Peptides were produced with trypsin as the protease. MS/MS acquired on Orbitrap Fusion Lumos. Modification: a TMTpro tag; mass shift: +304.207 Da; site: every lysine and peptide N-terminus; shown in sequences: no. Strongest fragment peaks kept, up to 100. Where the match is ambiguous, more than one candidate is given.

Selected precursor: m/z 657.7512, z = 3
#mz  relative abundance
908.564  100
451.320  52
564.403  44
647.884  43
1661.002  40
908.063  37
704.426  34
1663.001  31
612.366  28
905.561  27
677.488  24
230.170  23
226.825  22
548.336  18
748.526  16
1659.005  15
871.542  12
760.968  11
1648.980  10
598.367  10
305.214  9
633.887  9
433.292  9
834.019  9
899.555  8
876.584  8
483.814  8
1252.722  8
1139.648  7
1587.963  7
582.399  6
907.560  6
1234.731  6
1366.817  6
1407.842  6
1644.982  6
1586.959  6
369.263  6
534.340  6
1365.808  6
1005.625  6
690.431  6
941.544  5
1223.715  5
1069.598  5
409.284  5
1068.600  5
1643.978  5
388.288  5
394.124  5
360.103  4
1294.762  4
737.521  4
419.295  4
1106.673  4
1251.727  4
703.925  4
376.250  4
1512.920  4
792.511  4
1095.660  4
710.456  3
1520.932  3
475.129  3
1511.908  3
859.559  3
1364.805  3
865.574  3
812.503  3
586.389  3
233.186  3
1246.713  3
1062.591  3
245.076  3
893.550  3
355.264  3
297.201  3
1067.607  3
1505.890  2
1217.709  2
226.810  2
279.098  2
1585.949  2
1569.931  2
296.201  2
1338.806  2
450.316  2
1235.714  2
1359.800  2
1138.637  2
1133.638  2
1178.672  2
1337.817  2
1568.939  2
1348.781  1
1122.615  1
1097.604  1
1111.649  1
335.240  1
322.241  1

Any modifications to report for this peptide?
No, none to report.

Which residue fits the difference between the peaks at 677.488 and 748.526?
Gap: 71.038 | Match: alanine (A) | Residue mass: 71.037

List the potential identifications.
1. KQTEQALLK - 0.99

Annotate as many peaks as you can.
451.320,y1
564.403,y2
647.884,b6²⁺
704.426,b7²⁺
612.366,b5²⁺
677.488,y3
548.336,b4²⁺
748.526,y4
760.968,b8²⁺
305.214,tag ion
433.292,b2²⁺
876.584,y5
483.814,b3²⁺
1234.731,y8
1407.842,b7
369.263,b1²⁺
1005.625,y6
1223.715,b5
1294.762,b6
737.521,b1
1106.673,y7
1095.660,b4
1520.932,b8
859.559,y5-NH3
865.574,b2
1217.709,y8-NH3

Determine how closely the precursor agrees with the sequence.
theoretical_mz=657.7521; error=-1.4 ppm.

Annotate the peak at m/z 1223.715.
The ion b5 gives the peak at m/z 1223.715; it corresponds to the first 5 residues (KQTEQ), charge 1+.

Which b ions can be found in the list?
b1, b2, b3, b4, b5, b6, b7 and b8.

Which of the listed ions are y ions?
y1, y2, y3, y4, y5, y6, y7 and y8.